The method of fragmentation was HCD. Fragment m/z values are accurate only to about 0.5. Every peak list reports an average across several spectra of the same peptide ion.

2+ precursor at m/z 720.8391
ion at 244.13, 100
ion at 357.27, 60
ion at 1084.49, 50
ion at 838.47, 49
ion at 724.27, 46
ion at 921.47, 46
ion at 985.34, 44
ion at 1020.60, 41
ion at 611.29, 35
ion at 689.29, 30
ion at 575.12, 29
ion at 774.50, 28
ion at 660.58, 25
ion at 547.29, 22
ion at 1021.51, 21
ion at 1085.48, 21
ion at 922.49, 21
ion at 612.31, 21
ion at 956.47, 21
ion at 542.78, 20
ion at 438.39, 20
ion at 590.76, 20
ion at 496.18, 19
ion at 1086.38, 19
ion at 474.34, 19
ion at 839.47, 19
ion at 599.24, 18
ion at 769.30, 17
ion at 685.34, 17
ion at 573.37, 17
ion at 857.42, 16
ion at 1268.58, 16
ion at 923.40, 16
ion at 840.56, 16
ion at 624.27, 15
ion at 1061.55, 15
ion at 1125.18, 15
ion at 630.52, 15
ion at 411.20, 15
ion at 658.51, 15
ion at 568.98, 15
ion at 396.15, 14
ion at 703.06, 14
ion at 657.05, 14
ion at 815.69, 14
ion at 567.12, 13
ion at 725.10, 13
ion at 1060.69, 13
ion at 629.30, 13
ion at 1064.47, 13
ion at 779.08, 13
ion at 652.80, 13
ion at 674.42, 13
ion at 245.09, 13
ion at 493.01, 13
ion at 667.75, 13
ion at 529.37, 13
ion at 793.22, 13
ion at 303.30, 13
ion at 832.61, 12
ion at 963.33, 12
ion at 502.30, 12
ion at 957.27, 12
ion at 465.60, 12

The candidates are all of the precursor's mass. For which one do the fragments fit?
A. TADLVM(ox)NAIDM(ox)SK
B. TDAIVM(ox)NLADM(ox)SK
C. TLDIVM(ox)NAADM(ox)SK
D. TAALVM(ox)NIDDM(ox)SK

D

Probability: 99%
Fragment ions:
| m/z | ion |
|---|---|
| 244.13 | b3 |
| 357.27 | b4 |
| 496.18 | y4 |
| 542.78 | y9^2+ |
| 599.24 | y10^2+ |
| 611.29 | y5 |
| 724.27 | y6 |
| 725.10 | y6 isotope |
| 838.47 | y7 |
| 839.47 | y7 isotope |
| 985.34 | y8 |
| 1084.49 | y9 |
| 1085.48 | y9 isotope |
| 1268.58 | y11 |